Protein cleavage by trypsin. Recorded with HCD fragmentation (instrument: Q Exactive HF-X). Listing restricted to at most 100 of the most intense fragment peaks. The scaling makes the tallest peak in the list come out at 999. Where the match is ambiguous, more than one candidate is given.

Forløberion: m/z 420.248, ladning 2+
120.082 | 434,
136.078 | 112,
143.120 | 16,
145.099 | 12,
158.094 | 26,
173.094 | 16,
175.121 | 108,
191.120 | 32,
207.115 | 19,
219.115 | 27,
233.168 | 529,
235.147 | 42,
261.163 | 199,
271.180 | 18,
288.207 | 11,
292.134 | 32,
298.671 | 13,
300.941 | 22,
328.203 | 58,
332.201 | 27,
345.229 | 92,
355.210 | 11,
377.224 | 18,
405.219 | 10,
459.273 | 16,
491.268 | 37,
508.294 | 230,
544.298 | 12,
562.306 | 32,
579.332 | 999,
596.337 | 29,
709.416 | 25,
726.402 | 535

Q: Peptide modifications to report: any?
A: Modifications to report: none.

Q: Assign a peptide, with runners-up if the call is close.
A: IFAYGIR
Est. probability: 99%

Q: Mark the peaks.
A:
imm. F 120.082
imm. Y 136.078
y(1)-NH3 158.094
y(1) 175.121
int(FA-CO) 191.120
int(FA) 219.115
a(2) 233.168
b(2) 261.163
y(2)-NH3 271.180
y(2) 288.207
int(AYG) 292.134
y(3)-NH3 328.203
b(3) 332.201
y(3) 345.229
int(AYGI) 405.219
y(4)-NH3 491.268
y(4) 508.294
y(5)-NH3 562.306
y(5) 579.332
y(6) 726.402

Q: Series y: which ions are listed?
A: y1, y2, y3, y4, y5 and y6.

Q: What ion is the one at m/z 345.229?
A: m/z 345.229 is y(3): the last 3 residues (GIR), charge 1+.